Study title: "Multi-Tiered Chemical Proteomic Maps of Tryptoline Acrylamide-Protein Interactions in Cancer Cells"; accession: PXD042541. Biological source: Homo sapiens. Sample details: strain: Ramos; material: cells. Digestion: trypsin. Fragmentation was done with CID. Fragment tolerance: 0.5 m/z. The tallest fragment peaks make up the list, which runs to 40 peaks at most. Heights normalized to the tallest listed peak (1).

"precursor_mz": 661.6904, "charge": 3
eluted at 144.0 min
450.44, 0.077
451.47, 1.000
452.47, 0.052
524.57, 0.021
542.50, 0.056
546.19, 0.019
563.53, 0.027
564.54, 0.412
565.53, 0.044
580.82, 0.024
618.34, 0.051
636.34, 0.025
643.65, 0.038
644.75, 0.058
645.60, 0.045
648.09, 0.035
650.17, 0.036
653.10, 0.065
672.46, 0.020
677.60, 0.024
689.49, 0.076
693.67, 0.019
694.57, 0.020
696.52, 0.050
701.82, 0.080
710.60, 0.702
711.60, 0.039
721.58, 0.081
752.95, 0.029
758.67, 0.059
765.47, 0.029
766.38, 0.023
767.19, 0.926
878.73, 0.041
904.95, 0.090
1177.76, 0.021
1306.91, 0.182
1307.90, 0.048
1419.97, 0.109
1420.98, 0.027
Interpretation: NLNSLFNNMEELIK(+304.21)
Conf.: very strong
Elemental formula: C81[13C]7H144N20[15N]2O27S | Matched intensity: 84% | Bonds covered: 7 of 13 | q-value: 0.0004 | Source protein: Kinesin-like protein KIF11 (KIF11, P52732) | Species: Homo sapiens | Neutral mass: 1982.049 Da
Interpreted peaks:
- b8-18^2+, 450.44
- y1, 451.47
- y1 isotope, 452.47
- b5, 542.50
- y2, 564.54
- y2 isotope, 565.53
- y8^2+, 648.09
- y3, 677.60
- b6, 689.49
- b12-18^2+, 701.82
- b12^2+, 710.60
- y9^2+, 721.58
- b13^2+, 767.19
- y12^2+, 878.73
- b10, 1177.76
- b11, 1306.91
- b11 isotope, 1307.90
- b12, 1419.97
- b12 isotope, 1420.98